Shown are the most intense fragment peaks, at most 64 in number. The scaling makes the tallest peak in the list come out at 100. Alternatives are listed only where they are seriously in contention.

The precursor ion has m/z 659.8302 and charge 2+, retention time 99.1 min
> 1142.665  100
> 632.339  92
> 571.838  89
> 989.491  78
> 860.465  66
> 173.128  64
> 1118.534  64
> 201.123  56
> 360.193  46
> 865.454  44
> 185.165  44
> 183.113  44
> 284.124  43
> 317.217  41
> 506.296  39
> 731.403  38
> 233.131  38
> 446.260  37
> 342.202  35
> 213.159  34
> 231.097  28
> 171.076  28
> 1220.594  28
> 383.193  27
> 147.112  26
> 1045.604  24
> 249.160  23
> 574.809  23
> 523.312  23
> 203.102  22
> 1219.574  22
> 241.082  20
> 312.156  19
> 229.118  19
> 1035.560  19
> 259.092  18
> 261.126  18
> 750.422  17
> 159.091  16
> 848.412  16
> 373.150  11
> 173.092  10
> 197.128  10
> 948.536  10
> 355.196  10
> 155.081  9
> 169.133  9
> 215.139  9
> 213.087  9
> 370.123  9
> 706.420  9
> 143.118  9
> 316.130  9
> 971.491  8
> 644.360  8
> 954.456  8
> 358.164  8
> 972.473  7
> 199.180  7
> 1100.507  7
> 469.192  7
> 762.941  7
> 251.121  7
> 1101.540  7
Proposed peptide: VTEEEVWEGIK (99%)
Error: +0.5 ppm
Share of listed intensity explained: 36%
Bond coverage: 8 of 10
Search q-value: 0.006
From protein: [methylamine--corrinoid protein] Co-methyltransferase (MMALV_11300, M9SIE1)
Position in protein: 86-96
Specificity: one end was not made by the enzyme
Order not shown by the fragments: G9-I10
Fragment assignments: y1 +K 147.112 | y3 +GI 317.217 | y4 +E 446.260 | y5 +W 632.339 | y6 +V 731.403 | y8 +EE 989.491 | y9 +E 1118.534 | y10 +T 1219.574 | b2 +VT 201.123 | y8-NH3 972.473 | b2-H2O 183.113 | b3-H2O 312.156 | a2 173.128 | internal WEG 373.150 | imm(W) 159.091

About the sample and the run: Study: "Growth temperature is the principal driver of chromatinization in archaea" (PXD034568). Sample conditions: organism: Methanomassiliicoccus luminyensis; strain: DSM 25720; material: cells; extract: whole cell extract; time: 10 days growth. Digested with trypsin. The spectra come from Q Exactive, and fragmentation was by HCD.